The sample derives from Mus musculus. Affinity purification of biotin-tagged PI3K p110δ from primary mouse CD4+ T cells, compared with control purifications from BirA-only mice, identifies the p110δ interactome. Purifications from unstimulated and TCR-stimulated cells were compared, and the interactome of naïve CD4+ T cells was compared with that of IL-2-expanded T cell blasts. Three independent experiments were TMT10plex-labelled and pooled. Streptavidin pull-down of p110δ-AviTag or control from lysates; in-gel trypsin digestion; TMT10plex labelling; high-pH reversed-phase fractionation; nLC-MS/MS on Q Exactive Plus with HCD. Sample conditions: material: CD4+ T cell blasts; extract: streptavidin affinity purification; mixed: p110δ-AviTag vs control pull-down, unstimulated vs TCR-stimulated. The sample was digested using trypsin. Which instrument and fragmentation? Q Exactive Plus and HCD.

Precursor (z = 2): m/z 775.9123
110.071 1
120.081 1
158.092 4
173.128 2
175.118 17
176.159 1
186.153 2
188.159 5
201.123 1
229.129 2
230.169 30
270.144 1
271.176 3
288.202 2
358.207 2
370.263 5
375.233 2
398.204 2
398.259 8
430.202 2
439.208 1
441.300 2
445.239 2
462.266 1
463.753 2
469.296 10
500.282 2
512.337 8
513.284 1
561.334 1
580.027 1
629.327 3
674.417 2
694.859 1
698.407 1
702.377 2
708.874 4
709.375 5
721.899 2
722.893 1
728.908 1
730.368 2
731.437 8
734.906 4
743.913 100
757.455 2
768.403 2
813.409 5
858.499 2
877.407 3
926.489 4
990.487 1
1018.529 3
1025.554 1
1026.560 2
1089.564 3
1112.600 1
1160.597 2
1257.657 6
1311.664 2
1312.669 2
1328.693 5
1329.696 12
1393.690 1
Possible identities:
* [TMT6plex]-PAAC[Carbamidomethyl]TM[Oxidation]LVSSLR - secure
Monoisotopic mass: 1549.8159 Da
Order taken from the database: P1-A2
What each peak is: 158.092 (y1-NH3), 175.118 (y1), 230.169 (whole tag), 271.176 (y2-NH3), 288.202 (y2), 358.207 (y3-NH3), 370.263 (a2), 375.233 (y3), 398.259 (b2), 441.300 (a3), 445.239 (y4-NH3), 462.266 (y4), 469.296 (b3), 561.334 (y5), 629.327 (b4), 674.417 (y6), 702.377 (a5), 730.368 (b5), 743.913 (p-CH4SO++), 757.455 (y7-CH4SO), 813.409 (b6-CH4SO), 858.499 (y8-CH4SO), 877.407 (b6), 926.489 (b7-CH4SO), 990.487 (b7), 1018.529 (y9-CH4SO), 1089.564 (b8), 1112.600 (b9-CH4SO)